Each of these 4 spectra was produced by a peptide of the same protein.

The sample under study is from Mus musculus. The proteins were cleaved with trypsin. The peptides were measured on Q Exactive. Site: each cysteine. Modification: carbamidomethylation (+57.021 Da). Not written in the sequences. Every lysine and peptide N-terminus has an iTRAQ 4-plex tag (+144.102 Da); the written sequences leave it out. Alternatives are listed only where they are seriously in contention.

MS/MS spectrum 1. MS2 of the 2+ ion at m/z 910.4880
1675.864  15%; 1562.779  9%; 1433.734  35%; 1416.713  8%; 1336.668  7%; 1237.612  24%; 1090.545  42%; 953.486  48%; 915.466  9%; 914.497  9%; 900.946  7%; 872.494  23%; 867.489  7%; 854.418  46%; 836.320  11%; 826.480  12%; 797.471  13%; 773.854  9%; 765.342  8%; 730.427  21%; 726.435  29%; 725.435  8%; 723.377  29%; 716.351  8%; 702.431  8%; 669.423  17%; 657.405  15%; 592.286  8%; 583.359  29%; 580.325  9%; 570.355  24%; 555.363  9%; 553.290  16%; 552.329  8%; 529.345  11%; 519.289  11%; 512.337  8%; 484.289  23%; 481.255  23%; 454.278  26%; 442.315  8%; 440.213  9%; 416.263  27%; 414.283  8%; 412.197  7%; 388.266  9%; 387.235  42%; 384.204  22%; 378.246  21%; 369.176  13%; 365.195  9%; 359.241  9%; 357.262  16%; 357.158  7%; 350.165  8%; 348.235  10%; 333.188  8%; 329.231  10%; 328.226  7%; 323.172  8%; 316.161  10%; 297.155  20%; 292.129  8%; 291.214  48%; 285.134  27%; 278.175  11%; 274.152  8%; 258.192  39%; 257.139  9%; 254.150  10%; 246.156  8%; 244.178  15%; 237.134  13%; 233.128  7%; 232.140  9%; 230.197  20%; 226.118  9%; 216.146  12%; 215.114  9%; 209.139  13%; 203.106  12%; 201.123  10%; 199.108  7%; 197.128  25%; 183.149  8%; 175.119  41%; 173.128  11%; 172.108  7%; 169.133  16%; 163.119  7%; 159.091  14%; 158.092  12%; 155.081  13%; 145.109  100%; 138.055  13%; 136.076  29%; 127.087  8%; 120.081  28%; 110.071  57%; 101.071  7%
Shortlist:
* IEPVFHVMGFSVTGR	near certain
Interpreted peaks: {"H immonium": 110.071, "F immonium": 120.081, "cleaved tag": 145.109, "y1-NH3": 158.092, "y1": 175.119, "y2-NH3": 215.114, "a1": 230.197, "y2": 232.140, "b1": 258.192, "int GFS": 292.129, "y3-NH3": 316.161, "y3": 333.188, "a2": 359.241, "int VFH": 384.204, "b2": 387.235, "int PVFH": 481.255, "b3": 484.289, "y5": 519.289, "a4": 555.363, "int PVFHV": 580.325, "b4": 583.359, "a5": 702.431, "y7": 723.377, "b5": 730.427, "y8": 854.418, "b6": 867.489, "y9": 953.486, "y10": 1090.545, "y11": 1237.612, "y13-NH3": 1416.713, "y13": 1433.734, "y14": 1562.779}

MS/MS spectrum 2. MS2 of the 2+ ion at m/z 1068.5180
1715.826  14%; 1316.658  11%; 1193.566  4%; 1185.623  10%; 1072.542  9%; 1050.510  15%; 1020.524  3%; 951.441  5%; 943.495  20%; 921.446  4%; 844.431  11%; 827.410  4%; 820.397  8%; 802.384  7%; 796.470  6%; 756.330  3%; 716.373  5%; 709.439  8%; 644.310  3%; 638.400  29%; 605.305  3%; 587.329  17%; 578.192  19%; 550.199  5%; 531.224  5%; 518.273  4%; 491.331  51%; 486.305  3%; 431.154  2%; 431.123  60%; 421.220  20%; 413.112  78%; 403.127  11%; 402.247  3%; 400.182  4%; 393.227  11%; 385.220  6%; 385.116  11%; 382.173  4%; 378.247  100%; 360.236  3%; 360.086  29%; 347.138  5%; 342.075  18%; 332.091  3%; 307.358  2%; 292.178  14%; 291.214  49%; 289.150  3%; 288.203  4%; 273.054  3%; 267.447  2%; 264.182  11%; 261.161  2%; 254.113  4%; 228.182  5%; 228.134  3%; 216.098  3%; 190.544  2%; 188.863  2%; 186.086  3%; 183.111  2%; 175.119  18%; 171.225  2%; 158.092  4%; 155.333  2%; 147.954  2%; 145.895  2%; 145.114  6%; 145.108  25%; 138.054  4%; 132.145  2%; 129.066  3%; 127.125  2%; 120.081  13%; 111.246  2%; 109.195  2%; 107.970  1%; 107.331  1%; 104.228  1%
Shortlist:
* FEPSSQMIEVQEGQNLR	very likely
Interpreted peaks: {"F immonium": 120.081, "cleaved tag": 145.108, "y1-NH3": 158.092, "y1": 175.119, "a1": 264.182, "y2": 288.203, "b1": 292.178, "int SQM": 347.138, "y3-NH3": 385.220, "a2": 393.227, "int PSSQ": 400.182, "y3": 402.247, "b2": 421.220, "b3": 518.273, "int PSSQM": 531.224, "y5": 587.329, "b4": 605.305, "int PSSQMI": 644.310, "y6": 716.373, "b6-H2O": 802.384, "b6": 820.397, "y7-NH3": 827.410, "y7": 844.431, "y8": 943.495, "b7": 951.441, "y9": 1072.542, "y10": 1185.623, "b9": 1193.566, "y11": 1316.658, "y15": 1715.826}

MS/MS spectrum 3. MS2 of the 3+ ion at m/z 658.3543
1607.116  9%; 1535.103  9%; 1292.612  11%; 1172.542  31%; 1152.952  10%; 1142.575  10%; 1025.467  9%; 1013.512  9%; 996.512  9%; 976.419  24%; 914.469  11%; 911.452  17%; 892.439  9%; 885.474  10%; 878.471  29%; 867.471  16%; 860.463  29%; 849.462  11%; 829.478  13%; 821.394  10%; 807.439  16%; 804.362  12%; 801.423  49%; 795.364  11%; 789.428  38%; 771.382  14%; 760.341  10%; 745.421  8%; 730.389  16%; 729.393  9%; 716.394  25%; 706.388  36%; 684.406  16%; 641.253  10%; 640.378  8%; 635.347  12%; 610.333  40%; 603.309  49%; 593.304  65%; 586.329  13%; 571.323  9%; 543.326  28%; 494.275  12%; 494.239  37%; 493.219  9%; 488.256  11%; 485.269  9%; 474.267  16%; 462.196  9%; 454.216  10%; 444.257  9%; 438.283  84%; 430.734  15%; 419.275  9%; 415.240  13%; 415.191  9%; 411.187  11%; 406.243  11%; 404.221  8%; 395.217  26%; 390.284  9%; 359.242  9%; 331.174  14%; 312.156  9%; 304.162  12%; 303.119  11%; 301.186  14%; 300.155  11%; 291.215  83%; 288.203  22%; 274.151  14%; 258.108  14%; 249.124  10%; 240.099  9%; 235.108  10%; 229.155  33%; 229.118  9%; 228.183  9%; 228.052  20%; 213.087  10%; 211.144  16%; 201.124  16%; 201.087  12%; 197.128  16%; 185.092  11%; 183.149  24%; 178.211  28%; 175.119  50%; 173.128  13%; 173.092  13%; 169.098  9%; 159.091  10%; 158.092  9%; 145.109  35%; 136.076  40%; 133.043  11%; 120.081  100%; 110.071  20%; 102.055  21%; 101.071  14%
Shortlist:
* EGYVLTAVEGTVGDFK	near certain
Interpreted peaks: {"E immonium": 102.055, "F immonium": 120.081, "Y immonium": 136.076, "cleaved tag": 145.109, "b1": 274.151, "y1": 291.215, "int AVE": 300.155, "b2": 331.174, "y2": 438.283, "b3": 494.239, "b4": 593.304, "y4": 610.333, "b5": 706.388, "b6-H2O": 789.428, "b6": 807.439, "y7-H2O": 849.462, "b7-H2O": 860.463, "y7": 867.471, "b7": 878.471, "y8": 996.512}

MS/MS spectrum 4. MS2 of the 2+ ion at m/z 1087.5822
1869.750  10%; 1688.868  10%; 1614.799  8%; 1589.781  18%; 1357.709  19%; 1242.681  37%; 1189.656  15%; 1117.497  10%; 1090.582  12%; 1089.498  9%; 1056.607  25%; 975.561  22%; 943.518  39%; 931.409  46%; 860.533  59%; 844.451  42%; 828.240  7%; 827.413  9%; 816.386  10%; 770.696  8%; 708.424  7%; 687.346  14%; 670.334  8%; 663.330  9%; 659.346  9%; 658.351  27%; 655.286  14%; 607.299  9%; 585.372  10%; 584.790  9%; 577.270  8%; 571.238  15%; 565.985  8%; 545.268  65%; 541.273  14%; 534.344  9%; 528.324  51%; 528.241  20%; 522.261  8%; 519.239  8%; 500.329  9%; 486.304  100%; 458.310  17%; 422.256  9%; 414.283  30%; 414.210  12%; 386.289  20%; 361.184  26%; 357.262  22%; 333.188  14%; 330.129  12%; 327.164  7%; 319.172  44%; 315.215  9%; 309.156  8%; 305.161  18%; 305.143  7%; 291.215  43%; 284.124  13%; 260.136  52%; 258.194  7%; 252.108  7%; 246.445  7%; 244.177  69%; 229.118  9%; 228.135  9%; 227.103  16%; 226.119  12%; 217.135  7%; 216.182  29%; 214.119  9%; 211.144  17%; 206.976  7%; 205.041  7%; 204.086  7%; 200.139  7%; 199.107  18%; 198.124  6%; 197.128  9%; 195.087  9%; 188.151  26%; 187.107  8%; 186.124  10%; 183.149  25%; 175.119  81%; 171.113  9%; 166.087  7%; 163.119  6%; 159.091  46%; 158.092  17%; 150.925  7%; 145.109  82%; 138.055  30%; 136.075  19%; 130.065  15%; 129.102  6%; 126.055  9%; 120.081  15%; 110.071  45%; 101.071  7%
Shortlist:
* VIEVGNNDVDDVNIIVFR	near certain
Interpreted peaks: {"F immonium": 120.081, "cleaved tag": 145.109, "y1-NH3": 158.092, "y1": 175.119, "a1": 216.182, "b1": 244.177, "y2-NH3": 305.161, "int DVD": 330.129, "b2": 357.262, "a3": 458.310, "b3": 486.304, "y4": 534.344, "b4": 585.372, "y7": 860.533, "y8": 975.561, "y9": 1090.582, "y10": 1189.656, "y14": 1589.781, "y15": 1688.868}

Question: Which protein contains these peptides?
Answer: BOS complex subunit NOMO1 (Nomo1, Q6GQT9).

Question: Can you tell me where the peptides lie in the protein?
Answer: IEPVFHVMGFSVTGR (312-326), EGYVLTAVEGTVGDFK (848-863), FEPSSQMIEVQEGQNLR (927-943), VIEVGNNDVDDVNIIVFR (1027-1044).

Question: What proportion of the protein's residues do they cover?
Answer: That is 66 of 1214 residues, so 5%.